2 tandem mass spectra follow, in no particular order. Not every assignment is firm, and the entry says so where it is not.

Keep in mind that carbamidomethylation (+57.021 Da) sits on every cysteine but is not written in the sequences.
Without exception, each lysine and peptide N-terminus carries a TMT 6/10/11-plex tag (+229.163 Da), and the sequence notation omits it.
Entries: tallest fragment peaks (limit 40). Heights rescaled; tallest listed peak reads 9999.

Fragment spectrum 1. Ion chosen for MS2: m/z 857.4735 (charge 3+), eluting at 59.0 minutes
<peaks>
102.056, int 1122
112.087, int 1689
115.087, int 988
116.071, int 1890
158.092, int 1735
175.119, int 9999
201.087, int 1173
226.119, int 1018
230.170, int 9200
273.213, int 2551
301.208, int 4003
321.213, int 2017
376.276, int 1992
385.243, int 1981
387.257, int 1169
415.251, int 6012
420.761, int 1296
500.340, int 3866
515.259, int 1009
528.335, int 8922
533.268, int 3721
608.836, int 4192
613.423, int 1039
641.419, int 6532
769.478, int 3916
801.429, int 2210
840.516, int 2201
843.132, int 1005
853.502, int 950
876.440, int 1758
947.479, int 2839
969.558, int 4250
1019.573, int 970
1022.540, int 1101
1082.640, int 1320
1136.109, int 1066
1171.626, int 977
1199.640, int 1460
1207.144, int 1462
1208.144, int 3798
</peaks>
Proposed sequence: ANLLQAEIE[Methyl]ELRATLEQTER
Confidence: 45%
Also possible: ANLLQAEIEE[Methyl]LRATLEQTER, 45%
Neutral mass: 2569.399 Da
Peak assignments (first sequence): 102.06 = E immonium, 112.09 = R-NH3 immonium, 158.09 = y1-NH3, 175.12 = y1, 201.09 = int. AE, 230.17 = whole tag, 273.21 = a1, 301.21 = b1, 387.26 = a2, 415.25 = b2, 500.34 = a3, 515.26 = y4-H2O, 528.34 = b3, 533.27 = y4, 608.84 = y10++, 613.42 = a4, 641.42 = b4, 769.48 = b5, 801.43 = y13++, 840.52 = b6, 876.44 = y7, 947.48 = y8, 969.56 = b7, 1019.57 = b16++, 1082.64 = b8, 1199.64 = y10-NH3

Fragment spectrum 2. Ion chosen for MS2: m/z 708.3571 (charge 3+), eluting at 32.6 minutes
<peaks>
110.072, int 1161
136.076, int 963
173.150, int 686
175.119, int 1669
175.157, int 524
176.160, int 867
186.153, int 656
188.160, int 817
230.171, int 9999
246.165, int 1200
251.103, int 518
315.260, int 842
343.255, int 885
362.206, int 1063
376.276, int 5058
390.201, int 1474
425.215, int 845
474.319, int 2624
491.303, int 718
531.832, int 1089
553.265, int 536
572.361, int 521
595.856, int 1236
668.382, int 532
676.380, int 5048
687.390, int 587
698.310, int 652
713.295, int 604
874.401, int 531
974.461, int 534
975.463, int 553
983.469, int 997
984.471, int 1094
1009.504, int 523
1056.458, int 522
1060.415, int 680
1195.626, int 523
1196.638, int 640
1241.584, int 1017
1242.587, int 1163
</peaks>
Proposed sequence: CYCMTDDKVDK as its M+1 isotope
Confidence: 99%
Also possible: none
PTMs: only the fixed ones
Source protein: Ankyrin-1 (Ank1, Q02357)
Neutral mass: 2122.049 Da (M+1 peak)
Peak assignments: 136.08 = Y immonium, 230.17 = whole tag, 362.21 = a1, 376.28 = y1, 390.20 = b1, 474.32 = y4++, 491.30 = y2, 531.83 = y5++, 553.27 = b2, 572.36 = y3-H2O, 687.39 = int. DDKV, 713.30 = b3, 1060.42 = b6

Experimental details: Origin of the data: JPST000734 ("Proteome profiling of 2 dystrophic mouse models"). The sample comes from Mus musculus. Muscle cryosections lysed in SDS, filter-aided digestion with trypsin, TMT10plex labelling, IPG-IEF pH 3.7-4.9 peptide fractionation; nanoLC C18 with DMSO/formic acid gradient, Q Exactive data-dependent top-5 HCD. Enzyme used for proteolysis: trypsin. Acquired on Q Exactive with HCD.